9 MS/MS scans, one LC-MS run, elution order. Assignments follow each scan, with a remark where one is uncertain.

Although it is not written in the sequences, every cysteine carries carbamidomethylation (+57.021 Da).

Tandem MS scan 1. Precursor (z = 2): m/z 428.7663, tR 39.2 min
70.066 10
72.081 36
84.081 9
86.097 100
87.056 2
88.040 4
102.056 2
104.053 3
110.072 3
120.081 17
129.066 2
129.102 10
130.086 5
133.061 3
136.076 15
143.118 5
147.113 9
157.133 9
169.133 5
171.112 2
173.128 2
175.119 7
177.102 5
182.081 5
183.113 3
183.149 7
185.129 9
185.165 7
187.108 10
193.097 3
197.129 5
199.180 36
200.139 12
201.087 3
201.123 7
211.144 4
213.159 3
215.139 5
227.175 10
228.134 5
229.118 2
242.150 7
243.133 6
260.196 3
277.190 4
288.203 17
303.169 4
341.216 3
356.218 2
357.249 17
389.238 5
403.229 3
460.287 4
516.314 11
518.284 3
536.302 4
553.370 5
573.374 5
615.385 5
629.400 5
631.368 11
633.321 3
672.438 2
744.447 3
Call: AGIVLDIR
Confidence: moderate
Next best: none
Fragment assignments: 175.12 y1, 288.20 y2, 403.23 y3, 516.31 y4, 615.39 y5, 129.07 b2, 242.15 b3, 341.22 b4, 72.08 immonium V, 86.10 immonium L/I, 88.04 immonium D

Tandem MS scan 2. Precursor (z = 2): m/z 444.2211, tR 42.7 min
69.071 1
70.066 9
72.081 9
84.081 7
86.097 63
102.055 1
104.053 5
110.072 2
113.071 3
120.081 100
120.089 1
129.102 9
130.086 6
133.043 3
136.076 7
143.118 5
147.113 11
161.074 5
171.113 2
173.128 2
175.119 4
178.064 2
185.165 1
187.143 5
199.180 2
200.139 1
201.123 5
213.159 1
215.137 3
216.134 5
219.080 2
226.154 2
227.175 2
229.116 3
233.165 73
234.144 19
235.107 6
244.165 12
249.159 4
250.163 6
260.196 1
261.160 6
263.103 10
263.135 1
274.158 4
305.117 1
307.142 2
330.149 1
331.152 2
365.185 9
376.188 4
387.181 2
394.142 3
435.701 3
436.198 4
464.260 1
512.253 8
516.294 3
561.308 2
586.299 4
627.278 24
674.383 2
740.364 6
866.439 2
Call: FIDFMSK
Confidence: strong
Next best: none
Error: +2.0 ppm
Matched intensity: 74%
Residues the ladder does not order: none
Fragment assignments: 147.11 y1, 234.14 y2, 365.19 y3, 512.25 y4, 627.28 y5, 740.36 y6, 261.16 b2, 376.19 b3, 129.10 y1-18, 130.09 y1-17, 216.13 y2-18, 233.17 a2, 201.12 int ID-28, 219.08 int MS, 229.12 int ID, 235.11 int DF-28, 263.10 int DF, 394.14 int DFM, 84.08 immonium K-17, 86.10 immonium L/I, 104.05 immonium M, 120.08 immonium F

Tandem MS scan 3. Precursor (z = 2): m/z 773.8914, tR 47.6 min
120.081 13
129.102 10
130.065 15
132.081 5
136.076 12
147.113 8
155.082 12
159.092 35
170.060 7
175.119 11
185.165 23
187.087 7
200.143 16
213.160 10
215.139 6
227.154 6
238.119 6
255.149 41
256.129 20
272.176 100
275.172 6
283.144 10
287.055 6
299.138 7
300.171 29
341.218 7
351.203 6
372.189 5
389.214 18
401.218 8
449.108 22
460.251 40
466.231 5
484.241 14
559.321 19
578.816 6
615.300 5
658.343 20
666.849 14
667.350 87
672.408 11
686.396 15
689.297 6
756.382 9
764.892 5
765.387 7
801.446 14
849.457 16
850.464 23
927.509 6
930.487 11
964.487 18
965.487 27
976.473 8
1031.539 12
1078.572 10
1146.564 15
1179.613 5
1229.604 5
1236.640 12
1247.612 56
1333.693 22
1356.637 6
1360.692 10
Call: not identified

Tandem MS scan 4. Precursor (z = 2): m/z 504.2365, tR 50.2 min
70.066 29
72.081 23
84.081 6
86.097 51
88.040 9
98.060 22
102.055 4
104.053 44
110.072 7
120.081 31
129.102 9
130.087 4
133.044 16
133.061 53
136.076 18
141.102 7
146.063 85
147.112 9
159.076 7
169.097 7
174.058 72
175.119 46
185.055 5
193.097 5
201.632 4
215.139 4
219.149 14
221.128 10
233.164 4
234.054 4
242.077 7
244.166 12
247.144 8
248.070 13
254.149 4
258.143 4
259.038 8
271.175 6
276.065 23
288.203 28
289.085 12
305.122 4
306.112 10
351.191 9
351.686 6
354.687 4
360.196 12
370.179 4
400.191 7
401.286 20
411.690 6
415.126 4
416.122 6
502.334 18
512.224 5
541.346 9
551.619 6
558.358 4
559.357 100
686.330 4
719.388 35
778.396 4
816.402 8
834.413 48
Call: no peptide assigned

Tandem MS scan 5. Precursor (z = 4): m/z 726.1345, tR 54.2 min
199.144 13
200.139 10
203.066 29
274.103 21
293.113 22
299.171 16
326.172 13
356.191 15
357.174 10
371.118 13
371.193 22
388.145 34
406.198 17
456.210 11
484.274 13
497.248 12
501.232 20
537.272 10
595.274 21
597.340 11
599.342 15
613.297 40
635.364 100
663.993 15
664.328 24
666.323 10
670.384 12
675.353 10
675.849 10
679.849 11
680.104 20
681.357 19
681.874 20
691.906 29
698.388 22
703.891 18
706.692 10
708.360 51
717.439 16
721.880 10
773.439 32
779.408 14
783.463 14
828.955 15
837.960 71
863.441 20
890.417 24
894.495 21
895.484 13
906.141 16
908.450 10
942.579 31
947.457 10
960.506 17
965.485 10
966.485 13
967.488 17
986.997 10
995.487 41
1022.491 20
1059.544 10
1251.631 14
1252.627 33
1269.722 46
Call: no peptide assigned

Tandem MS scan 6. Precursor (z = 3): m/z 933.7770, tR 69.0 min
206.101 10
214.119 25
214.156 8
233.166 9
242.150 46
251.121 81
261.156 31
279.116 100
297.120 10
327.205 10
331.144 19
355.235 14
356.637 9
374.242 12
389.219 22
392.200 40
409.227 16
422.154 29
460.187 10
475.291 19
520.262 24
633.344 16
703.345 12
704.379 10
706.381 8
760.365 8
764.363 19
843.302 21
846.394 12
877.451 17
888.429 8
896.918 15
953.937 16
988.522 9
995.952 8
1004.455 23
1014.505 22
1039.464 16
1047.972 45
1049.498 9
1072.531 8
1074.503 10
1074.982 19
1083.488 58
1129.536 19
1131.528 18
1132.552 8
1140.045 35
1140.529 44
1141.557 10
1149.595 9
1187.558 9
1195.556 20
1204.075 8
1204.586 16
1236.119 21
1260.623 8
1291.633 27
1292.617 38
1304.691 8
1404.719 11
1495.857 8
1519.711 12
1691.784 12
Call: unassigned

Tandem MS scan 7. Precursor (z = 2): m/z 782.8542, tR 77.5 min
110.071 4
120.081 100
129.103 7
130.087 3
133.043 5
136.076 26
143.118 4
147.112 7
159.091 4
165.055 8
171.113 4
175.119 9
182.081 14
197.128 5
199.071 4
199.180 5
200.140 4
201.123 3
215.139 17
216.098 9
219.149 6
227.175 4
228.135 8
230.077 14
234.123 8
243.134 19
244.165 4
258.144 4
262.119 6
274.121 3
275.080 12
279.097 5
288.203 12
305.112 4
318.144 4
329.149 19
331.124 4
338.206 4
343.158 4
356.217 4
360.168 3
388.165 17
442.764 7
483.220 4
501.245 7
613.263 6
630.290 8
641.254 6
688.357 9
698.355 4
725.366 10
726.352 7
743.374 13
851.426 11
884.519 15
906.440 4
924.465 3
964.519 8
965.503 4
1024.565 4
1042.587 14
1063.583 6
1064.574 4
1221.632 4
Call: ELICNIYDTNFY
Confidence: very strong
Next best: none
Error: +1.5 ppm
Matched intensity: 62%
Residues the ladder does not order: E1-L2, C4-N5, D8-N10
Fragment assignments: 182.08 y1, 329.15 y2, 243.13 b2, 356.22 b3, 630.29 b5, 743.37 b6, 906.44 b7, 641.25 y5-18, 338.21 b3-18, 613.26 b5-17, 725.37 b6-18, 726.35 b6-17, 215.14 a2, 199.18 int LI-28, 200.14 int NI-28, 216.10 int TN, 227.18 int LI, 228.14 int NI, 234.12 int NF-28, 262.12 int NF, 274.12 int IC, 275.08 int CN, 279.10 int YD, 331.12 int DTN, 388.17 int ICN, 501.25 int LICN, 120.08 immonium F, 133.04 immonium C(cam), 136.08 immonium Y

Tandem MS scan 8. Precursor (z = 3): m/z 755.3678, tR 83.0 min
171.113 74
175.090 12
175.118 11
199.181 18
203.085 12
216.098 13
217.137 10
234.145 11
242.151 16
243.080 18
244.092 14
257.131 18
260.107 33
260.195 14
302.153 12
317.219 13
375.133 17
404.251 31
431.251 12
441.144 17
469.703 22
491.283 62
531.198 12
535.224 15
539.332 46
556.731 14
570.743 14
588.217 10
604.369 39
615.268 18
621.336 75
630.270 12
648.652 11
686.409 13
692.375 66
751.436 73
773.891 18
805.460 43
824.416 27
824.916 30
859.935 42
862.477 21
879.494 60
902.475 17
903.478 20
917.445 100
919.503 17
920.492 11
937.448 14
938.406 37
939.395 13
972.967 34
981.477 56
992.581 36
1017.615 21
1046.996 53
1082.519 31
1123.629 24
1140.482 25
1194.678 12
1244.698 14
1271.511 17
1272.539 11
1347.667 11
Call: unidentified
Some peaks fit a peptide that may have been co-isolated: SQDAEVGDGTTSVVLLAGEFLR/3 at m/z 755.39, with 175.12 y1, 216.10 b2, 621.34 y5, 630.27 b6, 692.38 y6, 805.46 y7, 1017.62 y9

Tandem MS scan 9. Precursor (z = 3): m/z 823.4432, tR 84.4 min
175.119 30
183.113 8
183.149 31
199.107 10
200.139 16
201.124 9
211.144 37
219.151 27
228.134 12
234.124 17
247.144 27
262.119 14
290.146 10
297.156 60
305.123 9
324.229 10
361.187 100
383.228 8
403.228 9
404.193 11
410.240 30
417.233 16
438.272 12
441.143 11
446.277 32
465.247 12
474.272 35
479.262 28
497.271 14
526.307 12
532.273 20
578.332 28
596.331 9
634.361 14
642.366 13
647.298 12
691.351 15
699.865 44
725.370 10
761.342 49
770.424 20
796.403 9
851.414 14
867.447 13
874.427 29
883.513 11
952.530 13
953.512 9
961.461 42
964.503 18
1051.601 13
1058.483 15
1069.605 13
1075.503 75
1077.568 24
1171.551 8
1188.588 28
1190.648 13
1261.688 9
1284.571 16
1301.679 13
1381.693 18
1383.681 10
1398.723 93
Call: no reliable match

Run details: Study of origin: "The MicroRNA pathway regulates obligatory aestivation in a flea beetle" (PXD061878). Source organism: Psylliodes chrysocephalus. The sample: material: whole body, adult females (pool of 4). Proteolysis was carried out with trypsin. Tandem mass spectra were obtained on Q Exactive by means of HCD fragmentation.